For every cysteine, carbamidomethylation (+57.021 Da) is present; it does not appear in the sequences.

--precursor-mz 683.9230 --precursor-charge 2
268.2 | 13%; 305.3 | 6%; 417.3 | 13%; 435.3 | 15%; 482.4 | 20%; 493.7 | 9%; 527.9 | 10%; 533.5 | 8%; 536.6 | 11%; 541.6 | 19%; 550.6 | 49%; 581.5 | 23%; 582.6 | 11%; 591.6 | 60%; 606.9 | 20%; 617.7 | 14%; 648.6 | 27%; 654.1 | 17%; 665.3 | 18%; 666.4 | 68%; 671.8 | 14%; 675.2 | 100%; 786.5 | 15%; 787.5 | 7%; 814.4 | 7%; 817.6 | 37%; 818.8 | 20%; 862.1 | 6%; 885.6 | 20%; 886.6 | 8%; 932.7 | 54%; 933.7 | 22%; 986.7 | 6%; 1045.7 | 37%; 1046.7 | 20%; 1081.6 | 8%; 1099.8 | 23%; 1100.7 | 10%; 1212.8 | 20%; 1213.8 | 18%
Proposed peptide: ANK(+8)LDHVVTIIK(+8)
How sure: 99%
Competing matches: none close
Modified residues: a heavy SILAC label on K3 and a heavy SILAC label on K12
Molecular formula: C49[13C]12H107N13[15N]4O17
Bond coverage: 10 of 11
Protein match: Protein arginine N-methyltransferase 1 (PRMT1, Q99873)
Protein positions: 132-143
Taxon: Homo sapiens
Measured neutral mass: 1365.831 Da
Residues whose order the peaks leave open: H6-V7
Fragment ions: y2 at 268.2; b3-NH3 at 305.3; b4-H2O at 417.3; b4 at 435.3; y4 at 482.4; b5-NH3 at 533.5; b10²⁺ or b5 at 550.6; y5 at 581.5; y5 isotope at 582.6; y10²⁺ at 591.6; b11²⁺ at 606.9; y11²⁺ at 648.6; precursor-H2O²⁺ at 675.2; b7 at 786.5; b7 isotope at 787.5; y7 at 817.6; y7 isotope at 818.8; b8 at 885.6; b8 isotope at 886.6; y8 at 932.7; y8 isotope at 933.7; b9 at 986.7; y9 at 1045.7; y9 isotope at 1046.7; b10-H2O at 1081.6; b10 at 1099.8; b10 isotope at 1100.7; b11 at 1212.8; b11 isotope at 1213.8

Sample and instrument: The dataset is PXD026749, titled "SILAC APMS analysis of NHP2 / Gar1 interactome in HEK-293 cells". Material from Homo sapiens was analysed. Sample conditions: strain: HEK293 Flp-In T-REx; material: GFP-Trap immunoprecipitate from whole-cell extract; treatment: doxycycline induction of GFP-tagged bait; time: 3 h induction; extract: SDS-PAGE gel slices, in-gel trypsin digest; mixed silac conditions: parental control cells (light), GFP-NHP2 (medium), GFP-GAR1 (heavy). The peptides result from digestion with trypsin. Spectra from LTQ Orbitrap Elite. Fragments were measured at unit resolution, so match them within 0.5 m/z.